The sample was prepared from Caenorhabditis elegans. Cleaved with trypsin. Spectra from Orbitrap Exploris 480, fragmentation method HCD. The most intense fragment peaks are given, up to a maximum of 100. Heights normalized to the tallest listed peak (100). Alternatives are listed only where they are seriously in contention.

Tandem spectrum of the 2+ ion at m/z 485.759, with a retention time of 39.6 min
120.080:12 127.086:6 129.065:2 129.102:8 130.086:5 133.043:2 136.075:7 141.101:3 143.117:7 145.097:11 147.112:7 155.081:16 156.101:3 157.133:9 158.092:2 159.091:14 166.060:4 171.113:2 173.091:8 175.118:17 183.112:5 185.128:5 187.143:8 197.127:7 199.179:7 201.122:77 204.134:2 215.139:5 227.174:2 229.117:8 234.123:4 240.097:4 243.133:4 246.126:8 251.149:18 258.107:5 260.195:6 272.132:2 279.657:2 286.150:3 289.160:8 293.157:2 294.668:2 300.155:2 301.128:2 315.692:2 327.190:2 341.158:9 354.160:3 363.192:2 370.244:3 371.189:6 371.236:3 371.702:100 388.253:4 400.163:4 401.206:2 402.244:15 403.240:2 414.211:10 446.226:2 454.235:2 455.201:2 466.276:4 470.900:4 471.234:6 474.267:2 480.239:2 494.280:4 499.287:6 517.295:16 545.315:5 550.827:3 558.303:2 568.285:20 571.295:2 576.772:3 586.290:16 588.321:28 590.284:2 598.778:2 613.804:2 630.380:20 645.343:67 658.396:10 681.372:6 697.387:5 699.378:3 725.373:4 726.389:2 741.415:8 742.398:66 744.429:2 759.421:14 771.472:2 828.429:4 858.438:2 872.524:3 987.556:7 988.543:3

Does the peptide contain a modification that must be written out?
None to report.

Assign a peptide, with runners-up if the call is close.
DIPGWINR
Posterior probability: 99%
Alternatives: none found

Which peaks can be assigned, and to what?
- y1, 175.118
- y2, 289.160
- y3, 402.244
- y4, 588.321
- y4^2+, 294.668
- y5, 645.343
- y6, 742.398
- y6^2+, 371.702
- b2, 229.117
- y1-NH3, 158.092
- y2-NH3, 272.132
- y4-NH3, 571.295
- y4-NH3^2+, 286.150
- y6-NH3, 725.373
- y6-NH3^2+, 363.192
- a2, 201.122
- PG-CO internal, 127.086
- PG internal, 155.081
- PGW internal, 341.158
- WIN internal, 414.211
- GWIN internal, 471.234
- PGWIN internal, 568.285
- imm(W), 159.091

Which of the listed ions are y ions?
y1, y2, y3, y4, y5 and y6.

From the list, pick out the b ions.
b2.